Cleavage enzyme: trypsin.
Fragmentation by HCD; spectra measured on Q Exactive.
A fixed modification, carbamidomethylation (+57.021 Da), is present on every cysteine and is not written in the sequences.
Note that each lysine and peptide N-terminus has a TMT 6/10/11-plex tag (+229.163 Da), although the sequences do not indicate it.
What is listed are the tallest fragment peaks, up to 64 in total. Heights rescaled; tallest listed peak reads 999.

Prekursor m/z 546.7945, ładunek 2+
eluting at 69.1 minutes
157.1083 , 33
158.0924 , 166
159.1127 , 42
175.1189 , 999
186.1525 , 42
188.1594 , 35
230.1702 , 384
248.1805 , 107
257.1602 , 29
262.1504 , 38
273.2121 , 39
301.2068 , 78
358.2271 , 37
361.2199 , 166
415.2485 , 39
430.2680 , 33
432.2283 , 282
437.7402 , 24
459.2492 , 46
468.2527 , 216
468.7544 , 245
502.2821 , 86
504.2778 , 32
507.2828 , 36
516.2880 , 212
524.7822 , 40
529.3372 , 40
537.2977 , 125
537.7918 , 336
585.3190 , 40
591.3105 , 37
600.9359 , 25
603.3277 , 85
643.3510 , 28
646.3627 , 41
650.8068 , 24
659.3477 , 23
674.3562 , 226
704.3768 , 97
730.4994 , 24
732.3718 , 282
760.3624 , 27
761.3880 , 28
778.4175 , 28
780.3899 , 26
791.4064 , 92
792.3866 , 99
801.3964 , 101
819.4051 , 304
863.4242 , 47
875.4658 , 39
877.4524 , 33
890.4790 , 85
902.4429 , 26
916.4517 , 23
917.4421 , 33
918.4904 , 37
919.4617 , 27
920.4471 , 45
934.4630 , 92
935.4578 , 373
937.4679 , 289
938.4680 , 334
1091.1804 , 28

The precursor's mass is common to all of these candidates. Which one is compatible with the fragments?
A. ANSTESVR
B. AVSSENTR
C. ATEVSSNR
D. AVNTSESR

Select A (ANSTESVR).

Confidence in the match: confident
Fragment assignments: 157.1083: y1-18, 158.0924: y1-17, 175.1189: y1, 230.1702: whole tag, 257.1602: y2-17, 273.2121: a1, 301.2068: b1, 361.2199: y3, 415.2485: b2, 502.2821: b3, 537.7918: precursor-18(2+), 585.3190: b4-18, 591.3105: y5, 603.3277: b4, 704.3768: a5, 732.3718: b5, 791.4064: a6, 792.3866: y7, 801.3964: b6-18, 819.4051: b6